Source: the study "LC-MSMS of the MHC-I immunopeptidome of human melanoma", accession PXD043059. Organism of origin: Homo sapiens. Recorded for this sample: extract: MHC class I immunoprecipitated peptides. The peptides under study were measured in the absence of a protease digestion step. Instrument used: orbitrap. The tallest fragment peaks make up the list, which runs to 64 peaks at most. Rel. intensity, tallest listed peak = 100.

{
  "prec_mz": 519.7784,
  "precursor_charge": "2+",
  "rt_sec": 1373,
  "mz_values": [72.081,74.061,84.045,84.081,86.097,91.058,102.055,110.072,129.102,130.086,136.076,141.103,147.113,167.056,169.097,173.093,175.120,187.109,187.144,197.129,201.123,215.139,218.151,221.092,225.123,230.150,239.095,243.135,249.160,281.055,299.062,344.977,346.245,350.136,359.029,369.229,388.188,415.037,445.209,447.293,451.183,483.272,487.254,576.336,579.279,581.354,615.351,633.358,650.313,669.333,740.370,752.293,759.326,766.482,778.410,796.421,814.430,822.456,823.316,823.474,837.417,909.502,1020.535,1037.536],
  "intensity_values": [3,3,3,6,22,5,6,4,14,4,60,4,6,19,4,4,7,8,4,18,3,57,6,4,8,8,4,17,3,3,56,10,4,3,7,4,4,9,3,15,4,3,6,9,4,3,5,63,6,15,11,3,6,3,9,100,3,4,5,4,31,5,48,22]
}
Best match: ELYGETKAK
Reliability: 99%
Alternatives: nothing close
Molecular formula: C46H75N11O16
Calculated monoisotopic mass: 1037.5393 Da
Explained intensity: 56%
Cleavages seen: 8 of 8
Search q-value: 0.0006
From protein: C-1-tetrahydrofolate synthase, cytoplasmic (MTHFD1, P11586)
Residues: 346-354
Organism: Homo sapiens
Precursor neutral mass: 1037.542 Da
Interpreted peaks: 74.06 is imm. T | 84.05 is imm. E-18 | 84.08 is imm. K-17 | 86.10 is imm. L/I | 102.06 is a1 | 129.10 is y1-18 | 130.09 is y1-17 | 136.08 is imm. Y | 147.11 is y1 | 201.12 is y2-17 | 215.14 is a2 | 218.15 is y2 | 221.09 is int(YG) | 225.12 is b2-18 | 230.15 is int(TK) | 243.14 is b2 | 346.25 is y3 | 350.14 is int(YGE) | 388.19 is b3-18 | 445.21 is b4-18 | 447.29 is y4 | 451.18 is int(YGET) | 576.34 is y5 | 615.35 is y6-18 | 633.36 is y6 | 778.41 is y7-18 | 796.42 is y7 | 909.50 is y8